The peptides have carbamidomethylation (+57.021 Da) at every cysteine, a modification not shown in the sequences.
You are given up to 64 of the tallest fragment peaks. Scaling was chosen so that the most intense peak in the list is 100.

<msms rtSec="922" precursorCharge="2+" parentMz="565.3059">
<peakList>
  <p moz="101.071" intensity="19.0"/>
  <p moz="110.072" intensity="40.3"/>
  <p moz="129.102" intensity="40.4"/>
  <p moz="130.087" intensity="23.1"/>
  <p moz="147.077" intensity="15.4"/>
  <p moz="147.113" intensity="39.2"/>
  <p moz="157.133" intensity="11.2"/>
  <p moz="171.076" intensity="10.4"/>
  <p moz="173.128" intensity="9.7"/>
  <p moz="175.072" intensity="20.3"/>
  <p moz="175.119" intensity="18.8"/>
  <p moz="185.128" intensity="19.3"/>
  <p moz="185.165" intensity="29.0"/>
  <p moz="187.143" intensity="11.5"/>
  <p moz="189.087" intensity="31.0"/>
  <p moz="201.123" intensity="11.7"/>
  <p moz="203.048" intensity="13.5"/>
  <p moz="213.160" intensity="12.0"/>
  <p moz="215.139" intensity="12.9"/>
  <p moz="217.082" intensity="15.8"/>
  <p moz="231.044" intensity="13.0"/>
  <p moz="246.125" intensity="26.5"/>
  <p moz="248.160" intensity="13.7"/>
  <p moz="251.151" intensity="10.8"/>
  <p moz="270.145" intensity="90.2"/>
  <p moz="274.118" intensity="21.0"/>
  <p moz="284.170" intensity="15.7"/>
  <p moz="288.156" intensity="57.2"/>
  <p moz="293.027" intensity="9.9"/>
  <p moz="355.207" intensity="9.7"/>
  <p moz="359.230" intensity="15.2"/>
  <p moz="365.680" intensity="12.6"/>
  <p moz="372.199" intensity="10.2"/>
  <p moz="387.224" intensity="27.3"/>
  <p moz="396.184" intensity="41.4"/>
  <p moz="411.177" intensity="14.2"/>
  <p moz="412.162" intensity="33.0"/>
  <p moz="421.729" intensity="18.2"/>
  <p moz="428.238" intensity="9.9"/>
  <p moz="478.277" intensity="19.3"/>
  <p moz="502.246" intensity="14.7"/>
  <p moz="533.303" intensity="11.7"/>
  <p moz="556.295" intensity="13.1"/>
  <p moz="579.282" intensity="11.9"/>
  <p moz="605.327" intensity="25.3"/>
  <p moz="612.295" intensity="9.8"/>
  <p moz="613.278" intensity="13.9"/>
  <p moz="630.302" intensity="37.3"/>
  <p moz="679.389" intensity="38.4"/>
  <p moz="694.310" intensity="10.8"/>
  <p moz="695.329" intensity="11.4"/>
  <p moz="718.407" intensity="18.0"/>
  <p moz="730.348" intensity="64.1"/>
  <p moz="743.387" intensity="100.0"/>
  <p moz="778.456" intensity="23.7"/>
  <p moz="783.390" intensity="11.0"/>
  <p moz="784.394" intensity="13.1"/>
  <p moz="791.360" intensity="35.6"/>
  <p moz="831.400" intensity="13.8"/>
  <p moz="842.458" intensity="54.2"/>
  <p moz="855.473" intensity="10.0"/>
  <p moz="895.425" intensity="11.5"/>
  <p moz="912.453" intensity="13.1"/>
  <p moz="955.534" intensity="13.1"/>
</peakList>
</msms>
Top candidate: SSLVIQM(ox)AHK, almost certain
Molecular formula: C48H84N14O15S; Error: +1.0 ppm; Intensity explained: 58%; Bond coverage: 8 of 9; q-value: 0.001; Peptide ends: one end was not made by the enzyme
Fragment annotation: y1 (147.113) | y2 (284.170) | y3 (355.207) | y4 (502.246) | y5 (630.302) | y6 (743.387) | y6 2+ (372.199) | y7 (842.458) | y7 2+ (421.729) | y8 (955.534) | y8 2+ (478.277) | b2 (175.072) | b3 (288.156) | b4 (387.224) | y1-H2O (129.102) | y1-NH3 (130.087) | y5-NH3 (613.278) | y6-CH4SO (679.389) | y7-CH4SO (778.456) | b3-H2O (270.145) | a2 (147.077) | a4 (359.230) | parent-CH4SO 2+ (533.303) | parent-H2O 2+ (556.295) | int SL-CO (173.128) | int LV-CO (185.165) | int SL (201.123) | int LV (213.160) | Q immonium (101.071) | H immonium (110.072)

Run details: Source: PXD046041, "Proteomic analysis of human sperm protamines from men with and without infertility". The sample was taken from Homo sapiens. The sample: material: sperm; extract: acid-extracted protamines, gel bands of protamine 1 and 2. Proteins were proteolysed with trypsin. Analysis was carried out on Orbitrap Fusion Lumos.